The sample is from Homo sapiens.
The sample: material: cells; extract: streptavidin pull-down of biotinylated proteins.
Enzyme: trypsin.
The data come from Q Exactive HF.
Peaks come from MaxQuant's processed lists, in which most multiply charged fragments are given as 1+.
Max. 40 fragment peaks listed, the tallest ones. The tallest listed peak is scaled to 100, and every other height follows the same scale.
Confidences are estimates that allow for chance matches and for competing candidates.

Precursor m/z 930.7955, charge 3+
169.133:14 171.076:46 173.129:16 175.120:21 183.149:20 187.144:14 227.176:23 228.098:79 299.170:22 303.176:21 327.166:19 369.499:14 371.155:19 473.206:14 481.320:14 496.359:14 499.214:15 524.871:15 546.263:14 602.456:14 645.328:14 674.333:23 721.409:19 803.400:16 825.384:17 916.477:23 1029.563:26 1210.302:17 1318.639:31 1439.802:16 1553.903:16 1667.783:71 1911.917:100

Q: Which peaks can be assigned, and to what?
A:
b2: 171.076
y1: 175.120
internal IL: 227.176
b3: 228.098
a4: 299.170
y2: 303.176
b4: 327.166
b6: 499.214
y4: 546.263
y7: 803.400
y8: 916.477
y9: 1029.563
y15: 1667.783
y17: 1911.917

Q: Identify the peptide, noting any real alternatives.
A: (+42.01)-AGGVDGPIGIPFPDHSSDILSGLNEQR
Confidence: 0.99

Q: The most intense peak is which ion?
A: The signal at m/z 1911.917 corresponds to y17, namely the last 17 residues (PFPDHSSDILSGLNEQR), charge 1+.

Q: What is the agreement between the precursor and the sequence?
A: +0.9 ppm, based on a calculated m/z of 930.7946.